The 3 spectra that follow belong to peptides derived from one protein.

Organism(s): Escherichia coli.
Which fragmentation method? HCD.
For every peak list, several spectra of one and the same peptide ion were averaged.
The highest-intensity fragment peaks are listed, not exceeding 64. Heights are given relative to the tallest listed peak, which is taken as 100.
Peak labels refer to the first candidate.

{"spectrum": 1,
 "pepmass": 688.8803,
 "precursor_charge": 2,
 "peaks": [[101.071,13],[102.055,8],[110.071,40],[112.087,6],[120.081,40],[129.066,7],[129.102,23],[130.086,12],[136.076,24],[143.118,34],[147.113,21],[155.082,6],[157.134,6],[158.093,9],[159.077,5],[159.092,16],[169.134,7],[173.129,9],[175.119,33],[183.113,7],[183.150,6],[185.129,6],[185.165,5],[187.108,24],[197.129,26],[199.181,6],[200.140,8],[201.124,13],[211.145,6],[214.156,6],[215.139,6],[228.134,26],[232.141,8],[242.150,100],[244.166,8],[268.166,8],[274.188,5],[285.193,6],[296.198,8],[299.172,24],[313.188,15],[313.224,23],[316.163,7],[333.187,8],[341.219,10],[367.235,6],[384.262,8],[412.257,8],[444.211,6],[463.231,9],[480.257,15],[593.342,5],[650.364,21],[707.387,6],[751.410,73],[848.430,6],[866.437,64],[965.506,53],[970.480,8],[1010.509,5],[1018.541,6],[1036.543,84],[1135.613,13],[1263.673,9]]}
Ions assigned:
y1	175.119
y2	232.141
y3	333.187
y4	480.257
y5	593.342
y6	650.364
y7	751.410
y8	866.437
y9	965.506
y10	1036.543
y11	1135.613
y13	1263.673
b3	242.150
b4	341.219
b5	412.257
y1-NH3	158.093
y3-NH3	316.163
y4-NH3	463.231
y8-H2O	848.430
y10-H2O	1018.541
a2	143.118
a3	214.156
a4	313.224
a5	384.262
int(GA-CO)	101.071
int(GA)	129.066
int(TG)	159.077
int(GAV)	228.134
int(GAVA)	299.172
imm R-NH3	112.087
imm F	120.081
Candidates:
* LGAVAVDTGIFTGR, probability 99%

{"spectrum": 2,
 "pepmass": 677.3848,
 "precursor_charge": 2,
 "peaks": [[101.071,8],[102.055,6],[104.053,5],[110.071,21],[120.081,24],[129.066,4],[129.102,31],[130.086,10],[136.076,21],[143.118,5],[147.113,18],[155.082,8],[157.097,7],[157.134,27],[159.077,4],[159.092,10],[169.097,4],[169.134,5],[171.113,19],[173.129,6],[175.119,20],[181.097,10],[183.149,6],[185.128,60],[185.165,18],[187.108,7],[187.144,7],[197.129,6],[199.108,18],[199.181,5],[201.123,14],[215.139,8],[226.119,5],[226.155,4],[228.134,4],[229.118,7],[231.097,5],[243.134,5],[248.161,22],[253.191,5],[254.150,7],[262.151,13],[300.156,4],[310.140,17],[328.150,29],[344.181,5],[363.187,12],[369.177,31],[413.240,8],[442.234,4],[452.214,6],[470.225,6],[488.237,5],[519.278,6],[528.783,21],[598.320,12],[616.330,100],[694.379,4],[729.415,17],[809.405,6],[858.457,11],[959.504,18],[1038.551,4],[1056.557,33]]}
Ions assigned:
y1	147.113
y2	248.161
y3	363.187
y5	519.278
y6	616.330
y7	729.415
y8	858.457
y9	959.504
y10	1056.557
y10++	528.783
b2	185.128
y1-H2O	129.102
y1-NH3	130.086
y6-H2O	598.320
y6-NH3++	300.156
y10-H2O	1038.551
a2	157.134
int(PG)	155.082
int(GV)	157.097
int(PT-CO)	171.113
int(PT-H2O)	181.097
int(PT)	199.108
int(EL-CO)	215.139
int(TE)	231.097
int(EL)	243.134
int(PGV)	254.150
int(PTE-H2O)	310.140
int(PTE)	328.150
int(TEL)	344.181
int(PGVD)	369.177
int(PGVDT)	470.225
imm E	102.055
Candidates:
* LAIPTELPGVDTK, probability 99%

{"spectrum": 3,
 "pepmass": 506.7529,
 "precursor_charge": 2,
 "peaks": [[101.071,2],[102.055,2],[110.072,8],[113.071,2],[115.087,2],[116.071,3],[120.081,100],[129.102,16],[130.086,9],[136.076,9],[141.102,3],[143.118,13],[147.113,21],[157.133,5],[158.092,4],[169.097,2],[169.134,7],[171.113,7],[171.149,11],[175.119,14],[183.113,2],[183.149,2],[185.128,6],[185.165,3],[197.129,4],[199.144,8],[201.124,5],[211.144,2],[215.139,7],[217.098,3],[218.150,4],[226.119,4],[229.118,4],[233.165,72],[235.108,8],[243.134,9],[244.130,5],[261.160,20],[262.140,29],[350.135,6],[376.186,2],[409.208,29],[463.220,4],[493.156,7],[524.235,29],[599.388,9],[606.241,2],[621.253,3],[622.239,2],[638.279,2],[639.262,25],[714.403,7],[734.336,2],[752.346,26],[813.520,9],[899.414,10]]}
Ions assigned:
y1	147.113
y2	262.140
y3	409.208
y4	524.235
y5	639.262
y6	752.346
y7	899.414
b2	261.160
y1-H2O	129.102
y1-NH3	130.086
y2-H2O	244.130
y5-H2O	621.253
y5-NH3	622.239
b6-NH3	734.336
a2	233.165
int(ID-CO)	201.124
int(ID)	229.118
int(FID)	376.186
int(DN[+0.9840]FD)	493.156
imm F	120.081
Candidates:
* LFIDN[+0.9840]FDK, probability 99%

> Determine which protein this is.
Phosphoenolpyruvate carboxykinase (ATP) (pckA, P22259).

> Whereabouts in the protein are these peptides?
LGAVAVDTGIFTGR (52-65), LAIPTELPGVDTK (480-492), LFIDNFDK (516-523).

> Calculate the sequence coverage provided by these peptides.
35 of the 540 residues, or 6%.